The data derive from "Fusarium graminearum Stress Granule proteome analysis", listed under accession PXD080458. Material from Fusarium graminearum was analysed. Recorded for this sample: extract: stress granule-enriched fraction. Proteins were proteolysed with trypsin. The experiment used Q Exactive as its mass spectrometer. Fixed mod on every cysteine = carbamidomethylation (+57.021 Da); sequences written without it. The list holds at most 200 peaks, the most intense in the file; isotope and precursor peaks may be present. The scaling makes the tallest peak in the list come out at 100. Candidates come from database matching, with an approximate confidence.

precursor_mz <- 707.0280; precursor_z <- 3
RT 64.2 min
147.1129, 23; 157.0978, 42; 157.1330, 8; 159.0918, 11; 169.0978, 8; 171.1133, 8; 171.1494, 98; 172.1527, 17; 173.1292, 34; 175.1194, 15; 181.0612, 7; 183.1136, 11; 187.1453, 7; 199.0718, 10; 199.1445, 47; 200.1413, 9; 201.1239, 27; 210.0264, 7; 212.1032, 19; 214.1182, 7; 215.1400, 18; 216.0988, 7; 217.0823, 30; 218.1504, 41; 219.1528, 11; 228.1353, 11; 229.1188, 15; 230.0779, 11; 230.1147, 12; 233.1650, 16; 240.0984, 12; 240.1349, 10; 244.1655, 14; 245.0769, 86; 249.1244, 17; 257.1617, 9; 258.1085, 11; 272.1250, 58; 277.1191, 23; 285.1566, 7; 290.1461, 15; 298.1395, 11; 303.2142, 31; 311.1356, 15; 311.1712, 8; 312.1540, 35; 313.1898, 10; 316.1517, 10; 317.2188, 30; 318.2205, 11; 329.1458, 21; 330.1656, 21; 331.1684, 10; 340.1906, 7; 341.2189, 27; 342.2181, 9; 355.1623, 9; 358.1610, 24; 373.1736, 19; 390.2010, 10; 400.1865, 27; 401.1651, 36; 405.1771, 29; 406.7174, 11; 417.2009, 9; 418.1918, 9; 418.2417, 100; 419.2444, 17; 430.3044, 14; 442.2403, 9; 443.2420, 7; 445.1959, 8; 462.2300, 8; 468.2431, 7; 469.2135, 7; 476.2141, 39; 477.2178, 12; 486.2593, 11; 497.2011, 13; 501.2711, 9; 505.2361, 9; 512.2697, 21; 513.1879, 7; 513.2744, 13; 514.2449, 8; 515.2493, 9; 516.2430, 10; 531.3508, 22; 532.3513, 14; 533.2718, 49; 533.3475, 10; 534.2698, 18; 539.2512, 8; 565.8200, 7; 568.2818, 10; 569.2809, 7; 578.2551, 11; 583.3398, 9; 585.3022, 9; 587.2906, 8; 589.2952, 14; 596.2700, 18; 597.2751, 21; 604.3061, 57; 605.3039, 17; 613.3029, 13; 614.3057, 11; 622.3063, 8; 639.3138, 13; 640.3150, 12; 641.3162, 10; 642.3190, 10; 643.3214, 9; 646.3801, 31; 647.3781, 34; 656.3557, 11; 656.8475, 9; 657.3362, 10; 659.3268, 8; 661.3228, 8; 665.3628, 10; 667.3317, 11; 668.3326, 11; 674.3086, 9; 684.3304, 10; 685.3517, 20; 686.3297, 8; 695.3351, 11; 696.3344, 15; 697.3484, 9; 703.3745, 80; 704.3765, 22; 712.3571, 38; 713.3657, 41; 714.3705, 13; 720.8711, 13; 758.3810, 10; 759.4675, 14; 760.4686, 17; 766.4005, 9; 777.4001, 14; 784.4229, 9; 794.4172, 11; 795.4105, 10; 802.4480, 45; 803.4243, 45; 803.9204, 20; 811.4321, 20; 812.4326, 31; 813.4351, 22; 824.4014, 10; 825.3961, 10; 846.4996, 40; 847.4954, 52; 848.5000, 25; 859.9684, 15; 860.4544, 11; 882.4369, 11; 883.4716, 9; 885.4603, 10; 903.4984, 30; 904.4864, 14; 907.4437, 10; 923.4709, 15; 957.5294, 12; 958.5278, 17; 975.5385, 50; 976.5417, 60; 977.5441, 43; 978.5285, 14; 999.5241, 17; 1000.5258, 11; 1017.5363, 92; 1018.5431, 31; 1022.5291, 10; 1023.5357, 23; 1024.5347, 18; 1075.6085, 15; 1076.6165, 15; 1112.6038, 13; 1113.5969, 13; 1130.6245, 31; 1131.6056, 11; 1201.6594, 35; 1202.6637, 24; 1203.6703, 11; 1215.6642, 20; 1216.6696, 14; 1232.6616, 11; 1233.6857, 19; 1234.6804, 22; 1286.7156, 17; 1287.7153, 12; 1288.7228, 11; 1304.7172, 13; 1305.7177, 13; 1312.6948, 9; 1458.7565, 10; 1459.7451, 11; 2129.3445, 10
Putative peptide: GVDEIFEQAINTVVAN[+0.9840]DRK
Match confidence: 0.99
Other contenders: n/a
Modified residues: deamidation on N16
Molecular formula: C91H147N25O33
Calculated monoisotopic mass: 2118.0593 Da
Precursor error: +1.3 ppm
Bonds covered: 17 of 18
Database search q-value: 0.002
From protein: Uncharacterized protein (FUG_LOCUS431662, A0A2H3FHS0)
Location: 217-235
Observed mass: 2118.062 Da
What each peak is: y1 = 147.1129, b2 = 157.0978, b3 = 272.1250, y2 = 303.2142, internal-EQA-H2O = 311.1356, internal-QAI = 313.1898, internal-EQA = 329.1458, internal-DEI = 358.1610, a4 = 373.1736, internal-EIF = 390.2010, b4 = 401.1651, internal-FEQ = 405.1771, y3 = 418.2417, y3 13C = 419.2444, internal-FEQA = 476.2141, internal-FEQA 13C = 477.2178, a5 = 486.2593, b5 = 514.2449, y4-H2O = 515.2493, y4-NH3 = 516.2430, y4 = 533.2718, y10++ = 565.8200, y5-NH3 = 587.2906, y5 = 604.3061, y5 13C = 605.3039, y12-H2O++ = 656.3557, y12-NH3++ = 656.8475, b6 = 661.3228, y12++ = 665.3628, y6 = 703.3745, y6 13C = 704.3765, y13-H2O++ = 720.8711, y7-H2O = 784.4229, y14-H2O++ = 794.4172, y7 = 802.4480, y14++ = 803.4243, y14++ 13C = 803.9204, y15++ = 859.9684, y8 = 903.4984, y9-H2O = 999.5241, y9-H2O 13C = 1000.5258, y9 = 1017.5363, y9 13C = 1018.5431, y18-H2O++ = 1022.5291, y10-H2O = 1112.6038, y10-NH3 = 1113.5969, y10 = 1130.6245, y11 = 1201.6594, y11 13C = 1202.6637, y11 13C2 = 1203.6703, y12-NH3 = 1312.6948, y13 = 1458.7565